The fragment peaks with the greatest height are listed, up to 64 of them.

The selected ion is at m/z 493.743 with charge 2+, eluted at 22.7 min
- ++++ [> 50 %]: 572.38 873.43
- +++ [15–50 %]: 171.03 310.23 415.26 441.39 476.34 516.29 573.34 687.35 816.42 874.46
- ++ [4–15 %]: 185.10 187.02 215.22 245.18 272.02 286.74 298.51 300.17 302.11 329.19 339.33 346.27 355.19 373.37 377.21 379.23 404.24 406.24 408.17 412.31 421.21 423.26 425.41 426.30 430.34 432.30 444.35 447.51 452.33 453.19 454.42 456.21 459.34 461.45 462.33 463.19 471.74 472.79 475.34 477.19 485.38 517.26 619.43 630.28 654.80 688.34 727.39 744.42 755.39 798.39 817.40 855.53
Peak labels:
ion	m/z
b2	171.03
y5++	286.74
b3	300.17
y3-NH3	329.19
y3	346.27
b4	415.26
y4	475.34
y5	572.38
y5 13C	573.34
y6	687.35
y6 13C	688.34
y7-H2O	798.39
y7	816.42
y7 13C	817.40
y8	873.43
y8 13C	874.46
Candidate sequences:
  LGEDPEQAK (high)
Modified residues: none; Formula: C41H67N11O17; Monoisotopic mass: 985.4716 Da; Bond coverage: 6 of 8; Observed mass: 985.471 Da

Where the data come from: An anaerobic enrichment culture dominated by Acetobacterium wieringae (with a minor Comamonas sp.) was grown on H2/bicarbonate with or without isoprene to find proteins involved in isoprene reduction to methylbutene. Label-free comparative metaproteomics of replicate cultures from both conditions was combined with metagenome-assembled genomes. Pooled cell aggregates bead-beaten, 30 kDa filter washed, FASP with DTT/iodoacetamide and trypsin; nanoLC C18 30 min gradient, Orbitrap Fusion Lumos positive ESI data-dependent acquisition, label-free. Experimental condition: organism: enrichment culture (Acetobacterium wieringae and Comamonas sp.); material: cells; medium: H2/bicarbonate minimal medium; treatment: isoprene; time: 10 days. The digestion used trypsin. Run on Orbitrap Fusion Lumos, fragmented with HCD. Fragments were measured at unit resolution, so match them within 0.5 m/z.